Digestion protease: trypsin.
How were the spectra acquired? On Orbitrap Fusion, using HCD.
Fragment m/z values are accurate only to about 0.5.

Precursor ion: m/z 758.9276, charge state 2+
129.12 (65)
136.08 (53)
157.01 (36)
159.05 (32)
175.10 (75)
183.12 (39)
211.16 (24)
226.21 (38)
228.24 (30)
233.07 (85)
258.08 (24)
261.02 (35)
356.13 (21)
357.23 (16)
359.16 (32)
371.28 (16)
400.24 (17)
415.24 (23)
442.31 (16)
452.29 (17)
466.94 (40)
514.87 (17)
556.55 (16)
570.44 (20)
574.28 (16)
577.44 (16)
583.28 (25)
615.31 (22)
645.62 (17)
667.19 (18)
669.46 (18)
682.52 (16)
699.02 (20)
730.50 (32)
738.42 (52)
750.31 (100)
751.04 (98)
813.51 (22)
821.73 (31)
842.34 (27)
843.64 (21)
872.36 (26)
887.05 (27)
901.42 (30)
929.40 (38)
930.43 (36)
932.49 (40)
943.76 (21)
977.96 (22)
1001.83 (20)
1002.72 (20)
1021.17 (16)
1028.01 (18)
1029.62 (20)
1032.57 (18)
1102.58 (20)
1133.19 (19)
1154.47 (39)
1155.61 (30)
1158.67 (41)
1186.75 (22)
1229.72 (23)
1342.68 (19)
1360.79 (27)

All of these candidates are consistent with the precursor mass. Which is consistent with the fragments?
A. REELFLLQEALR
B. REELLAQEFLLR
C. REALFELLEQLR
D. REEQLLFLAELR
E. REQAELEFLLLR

Candidate A. Ion types: b and y; matched: 13 for A, 7 for B, 6 for C, 9 for D and 7 for E.

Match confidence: 99%
Ion assignments: y1+ 175.10, y3+ 359.16, y7+ 842.34, y9+ 1102.58, y11+ 1360.79, b3+ 415.24, b7+ 901.42, b8+ 1029.62, b9+ 1158.67, b10+ 1229.72, b10++ 615.31, b11+ 1342.68, y1-H2O+ 157.01, a1+ 129.12, a2+ 258.08, parent-H2O++ 750.31